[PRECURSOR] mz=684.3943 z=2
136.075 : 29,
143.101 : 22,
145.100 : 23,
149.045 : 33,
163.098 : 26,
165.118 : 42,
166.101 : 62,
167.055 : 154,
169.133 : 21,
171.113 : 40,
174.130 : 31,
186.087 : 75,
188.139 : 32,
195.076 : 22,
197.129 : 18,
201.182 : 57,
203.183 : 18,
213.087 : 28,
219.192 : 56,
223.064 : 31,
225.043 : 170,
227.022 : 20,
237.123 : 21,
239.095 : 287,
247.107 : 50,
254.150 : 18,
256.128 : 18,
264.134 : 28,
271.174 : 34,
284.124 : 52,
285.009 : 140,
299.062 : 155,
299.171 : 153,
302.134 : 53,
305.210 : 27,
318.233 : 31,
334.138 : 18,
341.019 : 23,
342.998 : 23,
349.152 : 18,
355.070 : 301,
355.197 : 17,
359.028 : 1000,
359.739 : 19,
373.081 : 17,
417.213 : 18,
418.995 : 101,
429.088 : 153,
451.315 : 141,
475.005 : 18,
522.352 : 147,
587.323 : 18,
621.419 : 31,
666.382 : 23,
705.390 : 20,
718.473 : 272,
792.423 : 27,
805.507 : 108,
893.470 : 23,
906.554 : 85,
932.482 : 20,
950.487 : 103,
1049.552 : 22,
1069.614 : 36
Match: LGQYTSPVAK(itraq8)
Probability correct: 99%
Alternative assignments: none found
Molecular formula: C55[13C]7H102N15[15N]O18
Calculated monoisotopic mass: 1366.7763 Da
Precursor error: -1.7 ppm
Bonds covered: 8 of 9
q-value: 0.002
Measured neutral mass: 1366.774 Da
Identified fragments:
136.075 : 29 (imm. Y),
143.101 : 22 (?),
145.100 : 23 (?),
149.045 : 33 (?),
163.098 : 26 (?),
165.118 : 42 (?),
166.101 : 62 (?),
167.055 : 154 (?),
169.133 : 21 (?),
171.113 : 40 (b2),
174.130 : 31 (?),
186.087 : 75 (?),
188.139 : 32 (?),
195.076 : 22 (?),
197.129 : 18 (?),
201.182 : 57 (?),
203.183 : 18 (?),
213.087 : 28 (?),
219.192 : 56 (?),
223.064 : 31 (?),
225.043 : 170 (?),
227.022 : 20 (?),
237.123 : 21 (?),
239.095 : 287 (?),
247.107 : 50 (?),
254.150 : 18 (?),
256.128 : 18 (?),
264.134 : 28 (?),
271.174 : 34 (a3),
284.124 : 52 (?),
285.009 : 140 (?),
299.062 : 155 (?),
299.171 : 153 (b3),
302.134 : 53 (?),
305.210 : 27 (tag ion),
318.233 : 31 (?),
334.138 : 18 (?),
341.019 : 23 (?),
342.998 : 23 (?),
349.152 : 18 (internal GQY),
355.070 : 301 (?),
355.197 : 17 (internal SPVA),
359.028 : 1000 (?),
359.739 : 19 (?),
373.081 : 17 (?),
417.213 : 18 (?),
418.995 : 101 (?),
429.088 : 153 (?),
451.315 : 141 (y1),
475.005 : 18 (?),
522.352 : 147 (y2),
587.323 : 18 (?),
621.419 : 31 (y3),
666.382 : 23 (?),
705.390 : 20 (?),
718.473 : 272 (y4),
792.423 : 27 (?),
805.507 : 108 (y5),
893.470 : 23 (?),
906.554 : 85 (y6),
932.482 : 20 (?),
950.487 : 103 (?),
1049.552 : 22 (?),
1069.614 : 36 (y7)

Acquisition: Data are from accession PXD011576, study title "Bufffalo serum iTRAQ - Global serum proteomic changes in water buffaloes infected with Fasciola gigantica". The sample under study is from Bos taurus. Recorded for this sample: material: serum; extract: abundant protein depletion (ProteoMiner), tryptic peptides. Proteins were subjected to digestion with trypsin. Instrument used: LTQ Orbitrap. Fragmentation used: HCD.